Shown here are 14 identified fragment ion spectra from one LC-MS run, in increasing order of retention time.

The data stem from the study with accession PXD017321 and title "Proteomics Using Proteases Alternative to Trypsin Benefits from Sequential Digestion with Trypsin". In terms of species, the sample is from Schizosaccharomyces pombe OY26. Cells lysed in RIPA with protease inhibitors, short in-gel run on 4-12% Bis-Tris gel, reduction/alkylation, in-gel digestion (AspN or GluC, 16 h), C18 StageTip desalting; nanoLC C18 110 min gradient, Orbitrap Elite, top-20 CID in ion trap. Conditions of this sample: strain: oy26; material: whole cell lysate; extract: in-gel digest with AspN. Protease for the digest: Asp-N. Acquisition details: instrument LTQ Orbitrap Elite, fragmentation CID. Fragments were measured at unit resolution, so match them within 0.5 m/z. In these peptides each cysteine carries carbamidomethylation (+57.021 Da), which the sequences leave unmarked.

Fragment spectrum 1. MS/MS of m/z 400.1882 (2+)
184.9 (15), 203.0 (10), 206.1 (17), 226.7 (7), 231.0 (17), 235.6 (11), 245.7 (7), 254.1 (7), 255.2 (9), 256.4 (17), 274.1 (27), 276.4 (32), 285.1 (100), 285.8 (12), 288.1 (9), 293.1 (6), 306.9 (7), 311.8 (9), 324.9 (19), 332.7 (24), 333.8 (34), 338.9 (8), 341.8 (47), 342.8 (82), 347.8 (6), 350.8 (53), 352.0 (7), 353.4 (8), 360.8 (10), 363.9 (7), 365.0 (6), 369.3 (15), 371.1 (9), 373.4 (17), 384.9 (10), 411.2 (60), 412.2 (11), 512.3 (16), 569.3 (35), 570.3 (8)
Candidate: DDGTHRV
Confidence: very strong, 99%
Other candidates: nothing close
Fragment annotation: 274.1: y2; 411.2: y3; 512.3: y4; 569.3: y5; 285.1: y5++; 342.8: y6++; 231.0: b2; 288.1: b3; 341.8: b6++; 371.1: b4-H2O; 203.0: a2; 412.2: y3 isotope; 570.3: y5 isotope

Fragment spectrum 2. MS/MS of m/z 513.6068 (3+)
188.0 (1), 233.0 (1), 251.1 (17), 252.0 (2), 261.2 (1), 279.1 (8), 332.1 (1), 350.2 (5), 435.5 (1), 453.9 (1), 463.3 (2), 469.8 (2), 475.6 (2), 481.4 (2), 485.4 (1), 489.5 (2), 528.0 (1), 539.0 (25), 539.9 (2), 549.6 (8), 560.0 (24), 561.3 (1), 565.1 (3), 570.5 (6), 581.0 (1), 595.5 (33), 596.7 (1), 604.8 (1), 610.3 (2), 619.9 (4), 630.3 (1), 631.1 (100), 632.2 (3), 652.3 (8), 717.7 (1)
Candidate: DYALAVENVTTSKK
Confidence: strong, 90%
Other candidates: nothing close
Fragment annotation: 595.5: y11++; 631.1: y12++; 279.1: b2; 350.2: b3; 251.1: a2; 539.0: y10++ or b10++

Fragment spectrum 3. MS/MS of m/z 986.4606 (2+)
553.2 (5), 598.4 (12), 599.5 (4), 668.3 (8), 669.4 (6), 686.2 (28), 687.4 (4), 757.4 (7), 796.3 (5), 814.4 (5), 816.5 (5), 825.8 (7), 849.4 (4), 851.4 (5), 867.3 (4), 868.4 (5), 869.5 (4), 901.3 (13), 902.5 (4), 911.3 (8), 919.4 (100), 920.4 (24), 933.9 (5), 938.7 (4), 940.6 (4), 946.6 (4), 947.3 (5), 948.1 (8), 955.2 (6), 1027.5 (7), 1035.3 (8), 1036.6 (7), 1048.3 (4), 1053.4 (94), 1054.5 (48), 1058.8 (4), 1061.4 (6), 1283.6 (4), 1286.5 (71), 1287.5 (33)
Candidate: DKVDDIPQAAPAESNVSES
Confidence: strong, 90%
Other candidates: nothing close
Fragment annotation: 919.4: y9; 1061.4: y11; 1286.5: y13; 686.2: b6; 911.3: b8; 1053.4: b10; 901.3: y9-H2O; 668.3: b6-H2O; 1035.3: b10-H2O; 687.4: b6 isotope; 902.5: y9-H2O isotope; 920.4: y9 isotope; 1054.5: b10 isotope; 1287.5: y13 isotope

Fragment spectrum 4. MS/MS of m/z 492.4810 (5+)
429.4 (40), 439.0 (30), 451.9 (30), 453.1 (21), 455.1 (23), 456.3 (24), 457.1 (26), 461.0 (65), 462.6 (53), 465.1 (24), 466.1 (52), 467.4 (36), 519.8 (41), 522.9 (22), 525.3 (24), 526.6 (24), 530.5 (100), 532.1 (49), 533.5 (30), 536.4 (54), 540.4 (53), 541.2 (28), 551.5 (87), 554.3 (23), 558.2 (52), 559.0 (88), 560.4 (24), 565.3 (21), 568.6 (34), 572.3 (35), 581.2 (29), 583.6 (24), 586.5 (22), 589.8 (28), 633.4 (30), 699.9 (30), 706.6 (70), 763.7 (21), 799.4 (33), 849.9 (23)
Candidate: DGKIRSTIARGIEQATKTASGLGK
Confidence: strong, 90%
Other candidates: nothing close
Fragment annotation: 461.0: y5; 532.1: y6; 633.4: y7; 763.7: b14++

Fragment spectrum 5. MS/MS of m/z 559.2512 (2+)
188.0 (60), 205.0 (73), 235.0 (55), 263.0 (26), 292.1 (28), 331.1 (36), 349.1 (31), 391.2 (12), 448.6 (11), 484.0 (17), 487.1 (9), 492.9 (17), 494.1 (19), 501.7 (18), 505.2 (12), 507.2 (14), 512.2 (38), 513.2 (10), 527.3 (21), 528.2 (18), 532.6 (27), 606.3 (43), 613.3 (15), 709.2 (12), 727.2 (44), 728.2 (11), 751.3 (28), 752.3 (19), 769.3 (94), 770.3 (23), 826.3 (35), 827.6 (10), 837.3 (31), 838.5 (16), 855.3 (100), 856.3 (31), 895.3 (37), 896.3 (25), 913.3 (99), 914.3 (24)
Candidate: DFKNTYGSW
Confidence: very strong, 99%
Other candidates: nothing close
Fragment annotation: 205.0: y1; 292.1: y2; 349.1: y3; 512.2: y4; 613.3: y5; 727.2: y6; 855.3: y7; 501.7: y8++; 263.0: b2; 391.2: b3; 505.2: b4; 606.3: b5; 769.3: b6; 826.3: b7; 913.3: b8; 494.1: y4-H2O; 709.2: y6-H2O; 492.9: y8-H2O++; 751.3: b6-H2O; 235.0: a2; 513.2: y4 isotope; 728.2: y6 isotope; 770.3: b6 isotope; 856.3: y7 isotope; 914.3: b8 isotope

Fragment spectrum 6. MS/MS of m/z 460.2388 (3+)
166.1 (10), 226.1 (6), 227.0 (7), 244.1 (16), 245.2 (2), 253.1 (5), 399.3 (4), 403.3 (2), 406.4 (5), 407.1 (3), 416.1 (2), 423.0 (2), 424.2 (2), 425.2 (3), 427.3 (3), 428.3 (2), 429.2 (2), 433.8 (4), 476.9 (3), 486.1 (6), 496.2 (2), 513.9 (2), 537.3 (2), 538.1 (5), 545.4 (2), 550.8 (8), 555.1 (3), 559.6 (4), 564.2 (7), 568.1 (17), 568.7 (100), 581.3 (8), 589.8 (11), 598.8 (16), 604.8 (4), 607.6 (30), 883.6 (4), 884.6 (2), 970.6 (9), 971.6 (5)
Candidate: DQPKWKELTSF
Confidence: strong, 90%
Other candidates: nothing close
Fragment annotation: 166.1: y1; 253.1: y2; 568.7: y9++; 244.1: b2; 607.6: b10++; 226.1: b2-H2O; 227.0: b2-NH3; 598.8: b10-NH3++ or b10-H2O++

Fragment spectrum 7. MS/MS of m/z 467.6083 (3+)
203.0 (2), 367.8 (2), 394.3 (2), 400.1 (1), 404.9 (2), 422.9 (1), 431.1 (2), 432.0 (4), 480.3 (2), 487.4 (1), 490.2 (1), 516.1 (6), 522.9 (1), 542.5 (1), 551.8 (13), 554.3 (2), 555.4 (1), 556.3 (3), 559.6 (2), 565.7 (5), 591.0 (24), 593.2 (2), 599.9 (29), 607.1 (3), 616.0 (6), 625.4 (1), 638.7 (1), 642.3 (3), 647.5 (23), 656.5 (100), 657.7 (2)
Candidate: DSLKGRILEVSLA
Confidence: strong, 90%
Other candidates: nothing close
Fragment annotation: 556.3: b10++; 656.5: b12++; 647.5: b12-H2O++; 591.0: b11-H2O++ or y11-H2O++; 599.9: b11++ or y11++

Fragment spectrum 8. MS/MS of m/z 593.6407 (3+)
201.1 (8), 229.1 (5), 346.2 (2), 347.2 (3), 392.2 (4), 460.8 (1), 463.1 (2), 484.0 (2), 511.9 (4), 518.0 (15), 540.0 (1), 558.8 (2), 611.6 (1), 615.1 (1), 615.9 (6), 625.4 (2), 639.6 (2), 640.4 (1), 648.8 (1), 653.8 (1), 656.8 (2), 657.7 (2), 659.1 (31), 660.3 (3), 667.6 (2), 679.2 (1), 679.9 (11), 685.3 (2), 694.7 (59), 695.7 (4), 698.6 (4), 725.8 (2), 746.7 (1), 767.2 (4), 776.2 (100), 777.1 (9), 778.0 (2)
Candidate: DLYASSPVARKIWDSA
Confidence: strong, 90%
Other candidates: nothing close
Fragment annotation: 659.1: y12++; 694.7: y13++; 776.2: y14++; 518.0: y14+++; 229.1: b2; 392.2: b3; 463.1: b4; 201.1: a2

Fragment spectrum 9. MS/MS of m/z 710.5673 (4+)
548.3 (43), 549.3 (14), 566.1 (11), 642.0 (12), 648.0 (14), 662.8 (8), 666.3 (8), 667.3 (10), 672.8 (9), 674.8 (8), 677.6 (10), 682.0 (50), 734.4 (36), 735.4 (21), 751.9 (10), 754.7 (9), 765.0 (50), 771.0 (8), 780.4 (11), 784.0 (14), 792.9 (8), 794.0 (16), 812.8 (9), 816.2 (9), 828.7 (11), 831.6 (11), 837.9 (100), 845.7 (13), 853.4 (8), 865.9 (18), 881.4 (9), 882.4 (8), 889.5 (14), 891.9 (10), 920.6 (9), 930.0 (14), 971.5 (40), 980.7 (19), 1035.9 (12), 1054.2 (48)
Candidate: DEYKRMYEESINDPSTFWGNMAR
Confidence: strong, 90%
Other candidates: nothing close
Fragment annotation: 548.3: y5; 734.4: y6; 881.4: y7; 666.3: b10++; 765.0: b18+++; 549.3: y5 isotope; 735.4: y6 isotope

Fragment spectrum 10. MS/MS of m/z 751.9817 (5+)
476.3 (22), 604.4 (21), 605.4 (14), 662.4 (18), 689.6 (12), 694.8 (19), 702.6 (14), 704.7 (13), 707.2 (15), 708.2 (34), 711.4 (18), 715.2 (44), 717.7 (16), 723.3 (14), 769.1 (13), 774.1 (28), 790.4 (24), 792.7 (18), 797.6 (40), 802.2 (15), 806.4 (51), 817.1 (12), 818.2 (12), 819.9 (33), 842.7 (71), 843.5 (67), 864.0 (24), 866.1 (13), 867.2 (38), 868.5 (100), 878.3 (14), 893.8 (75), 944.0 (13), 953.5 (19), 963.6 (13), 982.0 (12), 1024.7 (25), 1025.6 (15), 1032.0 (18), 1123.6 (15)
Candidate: DATTFEYVKNRPLAPKGDDWEQAVAYWKTLRS
Confidence: strong, 90%
Other candidates: nothing close
Fragment annotation: 476.3: y4; 604.4: y5; 790.4: y6; 953.5: y7; 1024.7: y8; 1123.6: y9; 944.0: y24+++; 707.2: b19+++; 1025.6: y8 isotope

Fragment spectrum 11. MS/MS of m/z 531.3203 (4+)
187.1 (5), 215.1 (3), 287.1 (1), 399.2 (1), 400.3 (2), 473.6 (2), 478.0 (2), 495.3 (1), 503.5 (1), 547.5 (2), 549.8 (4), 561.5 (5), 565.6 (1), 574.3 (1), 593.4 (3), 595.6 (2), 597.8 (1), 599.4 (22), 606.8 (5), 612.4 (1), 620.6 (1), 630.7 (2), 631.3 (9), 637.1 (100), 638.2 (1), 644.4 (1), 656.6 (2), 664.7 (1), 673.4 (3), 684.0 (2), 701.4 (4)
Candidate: DVINTRIVNPTGELLKIVK
Confidence: strong, 90%
Other candidates: nothing close
Fragment annotation: 549.8: y10++; 606.8: y11++; 599.4: y16+++; 637.1: y17+++; 215.1: b2; 187.1: a2

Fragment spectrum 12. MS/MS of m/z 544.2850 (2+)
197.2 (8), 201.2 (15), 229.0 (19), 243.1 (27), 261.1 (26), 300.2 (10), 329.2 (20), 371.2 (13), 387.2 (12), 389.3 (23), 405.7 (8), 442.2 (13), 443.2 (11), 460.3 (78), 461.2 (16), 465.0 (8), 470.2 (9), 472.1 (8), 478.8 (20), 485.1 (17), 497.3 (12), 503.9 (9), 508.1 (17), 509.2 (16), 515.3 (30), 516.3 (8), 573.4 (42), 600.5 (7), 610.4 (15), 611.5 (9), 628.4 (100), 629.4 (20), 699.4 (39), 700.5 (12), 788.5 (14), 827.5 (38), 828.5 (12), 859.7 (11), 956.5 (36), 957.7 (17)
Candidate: DIASQIAQEL
Confidence: very strong, 99%
Other candidates: nothing close
Fragment annotation: 261.1: y2; 389.3: y3; 460.3: y4; 573.4: y5; 788.5: y7; 300.2: b3; 387.2: b4; 515.3: b5; 628.4: b6; 699.4: b7; 827.5: b8; 956.5: b9; 243.1: y2-H2O; 371.2: y3-H2O; 442.2: y4-H2O; 497.3: b5-H2O; 610.4: b6-H2O; 201.2: a2; 600.5: a6; 461.2: y4 isotope; 516.3: b5 isotope; 629.4: b6 isotope; 700.5: b7 isotope; 828.5: b8 isotope

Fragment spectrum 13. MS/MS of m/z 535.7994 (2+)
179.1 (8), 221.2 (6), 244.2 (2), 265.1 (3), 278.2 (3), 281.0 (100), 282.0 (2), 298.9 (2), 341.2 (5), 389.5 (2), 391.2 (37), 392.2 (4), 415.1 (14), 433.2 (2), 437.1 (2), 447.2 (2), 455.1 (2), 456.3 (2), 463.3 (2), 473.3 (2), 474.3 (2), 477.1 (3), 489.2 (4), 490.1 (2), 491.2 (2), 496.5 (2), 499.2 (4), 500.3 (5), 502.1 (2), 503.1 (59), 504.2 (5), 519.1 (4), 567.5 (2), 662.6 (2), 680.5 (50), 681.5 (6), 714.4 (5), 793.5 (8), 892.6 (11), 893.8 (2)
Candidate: DQLPLILVC
Confidence: very strong, 99%
Other candidates: nothing close
Fragment annotation: 179.1: y1; 278.2: y2; 391.2: y3; 714.4: y6; 244.2: b2; 680.5: b6; 793.5: b7; 892.6: b8; 392.2: y3 isotope; 681.5: b6 isotope; 893.8: b8 isotope

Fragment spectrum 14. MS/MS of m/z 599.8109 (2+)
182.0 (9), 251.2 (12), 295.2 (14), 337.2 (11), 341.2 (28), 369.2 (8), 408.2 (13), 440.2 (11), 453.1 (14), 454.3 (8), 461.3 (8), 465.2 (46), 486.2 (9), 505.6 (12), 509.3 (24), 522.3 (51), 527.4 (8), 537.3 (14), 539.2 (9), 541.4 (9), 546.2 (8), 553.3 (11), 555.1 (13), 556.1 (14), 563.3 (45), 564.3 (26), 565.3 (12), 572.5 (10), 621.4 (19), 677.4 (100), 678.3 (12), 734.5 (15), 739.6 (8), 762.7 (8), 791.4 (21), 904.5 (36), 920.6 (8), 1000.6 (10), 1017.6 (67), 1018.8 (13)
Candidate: DYWIVNILY
Confidence: very strong, 99%
Other candidates: nothing close
Fragment annotation: 182.0: y1; 295.2: y2; 408.2: y3; 522.3: y4; 621.4: y5; 734.5: y6; 920.6: y7; 465.2: b3; 677.4: b5; 791.4: b6; 904.5: b7; 1017.6: b8; 1000.6: b8-NH3; 251.2: a2; 678.3: b5 isotope